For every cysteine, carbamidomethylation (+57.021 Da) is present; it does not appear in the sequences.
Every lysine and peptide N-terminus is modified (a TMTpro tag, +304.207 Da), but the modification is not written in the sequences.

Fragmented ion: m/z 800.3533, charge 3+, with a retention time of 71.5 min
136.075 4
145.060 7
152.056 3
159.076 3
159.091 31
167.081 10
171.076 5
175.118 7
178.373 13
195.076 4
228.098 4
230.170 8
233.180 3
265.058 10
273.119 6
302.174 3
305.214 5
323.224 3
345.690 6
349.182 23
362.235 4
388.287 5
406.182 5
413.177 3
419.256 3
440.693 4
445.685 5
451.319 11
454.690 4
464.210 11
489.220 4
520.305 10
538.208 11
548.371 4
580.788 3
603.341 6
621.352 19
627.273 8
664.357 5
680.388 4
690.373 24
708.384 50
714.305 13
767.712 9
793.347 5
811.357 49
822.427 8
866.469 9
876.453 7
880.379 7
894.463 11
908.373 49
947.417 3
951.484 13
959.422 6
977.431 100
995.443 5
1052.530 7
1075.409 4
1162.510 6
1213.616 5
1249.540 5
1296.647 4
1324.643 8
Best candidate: GGTTSWGTSGQPS(+79.97)PSYDSSR 99%
Modifications: phosphorylation on S13
Chemical formula: C91[13C]7H149N26[15N]2O40P
Theoretical neutral mass: 2398.0399 Da
Intensity explained: 73%
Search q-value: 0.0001
Protein's organism: Mus musculus
Observed mass: 2398.038 Da
Order not shown by the fragments: S9-Q11, P12-S13
Peak identities: 136.075: Imm-Y, 145.060: int. SG, 159.076: int. GT, 159.091: Imm-W, 175.118: y1, 265.058: int. PS(+79.97), 273.119: int. SGQ, 305.214: intact tag, 349.182: y3, 362.235: b1, 406.182: y7 2+, 419.256: b2, 440.693: y8-H3PO4 2+, 464.210: y4, 489.220: y9-H3PO4 2+, 520.305: b3, 538.208: y9 2+, 603.341: b4-H2O, 621.352: b4, 627.273: y5, 680.388: a5, 690.373: b5-H2O, 708.384: b5, 714.305: y6, 793.347: y7-H2O, 811.357: y7, 866.469: a6, 876.453: b6-H2O, 880.379: y8-H3PO4, 894.463: b6, 951.484: b7, 977.431: y9-H3PO4, 1052.530: b8, 1075.409: y9, 1162.510: y11-H3PO4, 1249.540: y12-H3PO4, 1296.647: a11, 1324.643: b11

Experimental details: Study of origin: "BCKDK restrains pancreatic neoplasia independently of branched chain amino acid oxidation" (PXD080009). The sample originates from Mus musculus. Sample conditions: material: pancreas tissue; extract: phosphopeptide enrichment (Fe-NTA). Digestion was done with trypsin. Peptides were fragmented with HCD and the spectra were recorded on Orbitrap Fusion Lumos.